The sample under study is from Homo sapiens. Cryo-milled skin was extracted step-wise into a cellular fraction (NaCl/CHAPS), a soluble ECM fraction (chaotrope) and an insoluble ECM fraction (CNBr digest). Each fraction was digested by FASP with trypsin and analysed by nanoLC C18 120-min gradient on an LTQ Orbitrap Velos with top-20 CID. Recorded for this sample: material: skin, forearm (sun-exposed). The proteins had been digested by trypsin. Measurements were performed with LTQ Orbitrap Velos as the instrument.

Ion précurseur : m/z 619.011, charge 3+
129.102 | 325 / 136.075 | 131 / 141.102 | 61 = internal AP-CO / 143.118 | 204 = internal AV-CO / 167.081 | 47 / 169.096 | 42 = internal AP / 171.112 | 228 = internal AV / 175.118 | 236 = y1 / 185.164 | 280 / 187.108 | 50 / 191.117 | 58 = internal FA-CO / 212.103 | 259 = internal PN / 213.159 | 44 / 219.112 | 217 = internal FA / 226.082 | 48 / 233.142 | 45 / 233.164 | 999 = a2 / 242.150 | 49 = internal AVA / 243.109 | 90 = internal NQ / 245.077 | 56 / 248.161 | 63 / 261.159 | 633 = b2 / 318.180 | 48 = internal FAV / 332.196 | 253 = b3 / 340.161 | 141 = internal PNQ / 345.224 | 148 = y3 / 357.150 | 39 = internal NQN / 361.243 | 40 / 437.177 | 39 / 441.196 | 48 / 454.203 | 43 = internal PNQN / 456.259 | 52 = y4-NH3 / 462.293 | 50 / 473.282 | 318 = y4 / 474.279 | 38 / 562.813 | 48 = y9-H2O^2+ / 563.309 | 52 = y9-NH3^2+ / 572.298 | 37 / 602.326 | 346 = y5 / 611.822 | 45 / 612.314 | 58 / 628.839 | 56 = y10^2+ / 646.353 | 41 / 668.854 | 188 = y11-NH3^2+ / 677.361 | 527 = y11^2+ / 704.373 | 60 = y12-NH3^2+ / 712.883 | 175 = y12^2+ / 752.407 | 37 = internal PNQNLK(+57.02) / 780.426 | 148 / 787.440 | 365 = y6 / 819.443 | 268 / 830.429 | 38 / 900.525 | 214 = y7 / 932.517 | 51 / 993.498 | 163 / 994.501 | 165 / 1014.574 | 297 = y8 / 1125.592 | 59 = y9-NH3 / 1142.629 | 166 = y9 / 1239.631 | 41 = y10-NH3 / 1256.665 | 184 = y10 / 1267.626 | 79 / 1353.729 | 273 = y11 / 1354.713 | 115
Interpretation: LFAVAPNQNLK(+57.02)EQGLR
Certainty: 0.90
Modified residues: carbamidomethylation on K11
Chemical formula: C82H135N25O24
Theoretical neutral mass: 1854.0112 Da
Explained intensity: 74%
Bond coverage: 13 of 15
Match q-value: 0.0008
Neutral mass: 1854.011 Da
Residues whose order the peaks leave open: L1-F2, G14-L15